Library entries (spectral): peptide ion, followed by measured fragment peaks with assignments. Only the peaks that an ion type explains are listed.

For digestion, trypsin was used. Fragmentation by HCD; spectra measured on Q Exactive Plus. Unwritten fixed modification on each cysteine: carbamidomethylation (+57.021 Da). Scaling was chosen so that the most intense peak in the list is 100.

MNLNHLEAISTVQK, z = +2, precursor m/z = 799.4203
110.071 27 immonium H
129.102 100 y1-H2O
130.086 35 y1-NH3
147.112 70 y1
157.133 12 internal-AI-CO
173.128 12 internal-IS-CO
185.128 12 internal-AI
201.123 20 internal-IS
228.134 30 internal-NL
246.090 49 b2
252.107 15 internal-NH
257.160 40 y2-H2O
258.144 55 y2-NH3
275.170 37 y2
359.177 14 b3
365.193 11 internal-LNH
374.239 15 y3
562.321 39 y5
563.317 17 y10²⁺
582.283 28 a5
610.273 22 b5
695.363 11 a6
723.362 41 b6
746.436 17 y7
790.900 31 precursor-NH3²⁺
852.394 26 b7
875.478 32 y8
906.404 11 b8-NH3
923.435 53 b8
988.562 33 y9
1036.525 44 b9
1105.539 12 b10-H2O
1125.620 21 y10
1206.590 16 b11-H2O
1224.602 11 b11
1239.662 13 y11
1305.660 11 b12-H2O
1306.653 14 b12-NH3
Posterior probability: 0.99

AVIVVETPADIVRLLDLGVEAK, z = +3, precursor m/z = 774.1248
171.111 69 b2
171.148 14 internal-VV-CO
185.163 36 internal-VI-CO
199.143 12 internal-VV
200.137 6 y2-H2O
201.122 12 y2-NH3
213.158 30 internal-VI
218.148 39 y2
229.116 18 internal-VE
270.179 10 internal-LGV
284.195 100 b3
286.137 5 internal-DLG
312.225 8 internal-VIV
328.184 6 internal-VVE
329.179 19 y3-H2O
330.160 6 y3-NH3
347.190 17 y3
355.267 13 a4
383.262 41 b4
399.222 5 internal-ADIV
446.257 4 y4
482.329 6 b5
503.278 15 y5
616.362 51 y6
663.407 10 y12²⁺
731.388 11 y7
796.453 4 y15-NH3²⁺
804.963 60 y15²⁺
844.467 4 y8
846.974 4 y16-NH3²⁺
855.487 46 y16²⁺
911.001 17 y17-H2O²⁺
920.008 55 y17²⁺
960.535 9 y18-H2O²⁺
969.541 78 y18²⁺
1019.076 37 y19²⁺
1075.621 8 y20²⁺
1207.689 6 b12
1212.725 4 y11
1325.807 7 y12
1591.899 7 y15-NH3
1608.922 15 y15
1692.929 4 y16-NH3
Posterior probability: 0.99

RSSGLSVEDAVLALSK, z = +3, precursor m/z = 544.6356
129.102 100 y1-H2O
130.086 39 y1-NH3
147.112 58 y1
201.122 39 y4-NH3²⁺
234.144 24 y2
258.143 9 internal-SGL
284.195 10 internal-AVL
286.136 12 internal-DAV
347.228 16 y3
418.263 21 y4
501.275 21 b5
531.349 28 y5
560.313 9 a6
570.296 51 b6-H2O
588.307 55 b6
630.422 16 y6
659.383 26 a7
687.375 39 b7
701.461 10 y7
816.482 25 y8
931.442 18 b9
945.518 17 y9
1002.481 13 b10
Posterior probability: 0.99

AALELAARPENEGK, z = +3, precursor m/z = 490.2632
102.055 13 immonium E
115.086 85 a2
129.101 53 y1-H2O
130.085 25 y1-NH3
143.081 60 b2
147.112 31 y1
157.132 35 internal-AL-CO
185.127 26 internal-AL
186.122 13 y2-H2O
187.107 5 y2-NH3
204.133 71 y2
215.137 75 internal-LE-CO
243.132 64 internal-LE
256.164 16 b3
296.157 5 internal-ALE-H2O
299.180 5 internal-AAR
314.169 11 internal-ALE
315.165 12 y3-H2O
333.174 5 y3
356.215 6 internal-LEL
385.206 6 b4
412.263 6 internal-LAAR
447.216 10 y4
450.727 12 y8²⁺
486.245 49 y9²⁺
534.275 6 y10-NH3²⁺
542.787 100 y10²⁺
598.302 32 y11-H2O²⁺
607.308 77 y11²⁺
663.850 40 y12²⁺
673.310 20 y6
699.366 8 y13²⁺
829.410 8 y7
900.447 24 y8
953.472 5 y9-H2O
954.464 9 y9-NH3
971.483 38 y9
1084.565 21 y10
1213.608 8 y11
Posterior probability: 0.99

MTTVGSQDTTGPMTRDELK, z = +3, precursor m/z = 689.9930
147.112 100 y1
205.100 31 a2
215.083 19 b2-H2O
233.094 28 b2
240.133 14 internal-TVG-H2O
258.144 23 internal-TVG
260.196 28 y2
316.131 45 b3-H2O
624.813 28 y11²⁺
682.334 18 y12²⁺
789.879 16 y14²⁺
809.376 16 y15-H2O²⁺
818.380 71 y15²⁺
867.918 33 y16²⁺
918.443 26 y17²⁺
989.498 23 y8
1046.523 29 y9
1147.573 23 y10
1248.611 27 y11
1363.653 19 y12
Posterior probability: 0.99

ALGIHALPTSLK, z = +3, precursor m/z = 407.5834
86.097 100 immonium L/I
110.071 25 immonium H
129.102 19 y1-H2O
130.086 13 y1-NH3
143.117 9 internal-LG-CO
147.112 21 y1
157.133 43 a2
171.112 3 internal-LG
173.128 3 internal-SL-CO
181.109 2 internal-HA-CO
185.128 7 b2
201.122 3 internal-SL
209.102 7 internal-HA
260.196 5 y2
273.165 2 y5²⁺
308.170 9 internal-GIH
322.187 4 internal-IHA
347.228 4 y3
379.207 9 internal-GIHA
399.222 2 internal-LPTS
433.756 21 y8²⁺
448.277 2 y4
464.297 2 a5
492.290 8 b5
518.809 4 y10²⁺
527.319 2 y5-H2O
545.328 16 y5
575.351 3 y11²⁺
658.412 6 y6
729.447 12 y7
866.505 4 y8
Posterior probability: 0.99